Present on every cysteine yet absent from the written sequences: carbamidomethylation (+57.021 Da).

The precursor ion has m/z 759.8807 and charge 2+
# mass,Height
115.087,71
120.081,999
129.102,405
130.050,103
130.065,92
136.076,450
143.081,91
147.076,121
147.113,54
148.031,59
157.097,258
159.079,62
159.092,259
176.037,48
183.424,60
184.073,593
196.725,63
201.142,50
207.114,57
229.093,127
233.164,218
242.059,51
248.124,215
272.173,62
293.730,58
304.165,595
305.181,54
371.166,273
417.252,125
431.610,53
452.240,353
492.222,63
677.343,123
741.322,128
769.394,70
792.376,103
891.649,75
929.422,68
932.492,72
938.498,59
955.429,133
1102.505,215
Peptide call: [+43.0058]-LFLFYDGESVTGK (90%)
Calculated monoisotopic mass: 1517.7402 Da; Precursor error: +4.4 ppm; Explained intensity: 49%; Cleavages seen: 8 of 12; Protein match: Uncharacterized protein (NEMVEDRAFT_v1g229200, A7S1T2); Location: 37-49; Protein's organism: Nematostella vectensis; Measured neutral mass: 1517.747 Da; Residues whose order the peaks leave open: G7-V10, T11-G12
Fragment ions: 120.081 -> imm. F, 129.102 -> a(1), 136.076 -> imm. Y, 147.113 -> y(1), 157.097 -> b(1), 304.165 -> b(2), 305.181 -> y(3), 417.252 -> b(3), 677.343 -> y(7), 792.376 -> y(8), 955.429 -> y(9), 1102.505 -> y(10)

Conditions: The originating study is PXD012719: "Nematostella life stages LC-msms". Source species: Nematostella vectensis. Digestion was done with trypsin. Instrument: Q Exactive. Where isotope peaks gave a fragment's charge, it was converted to its singly charged m/z.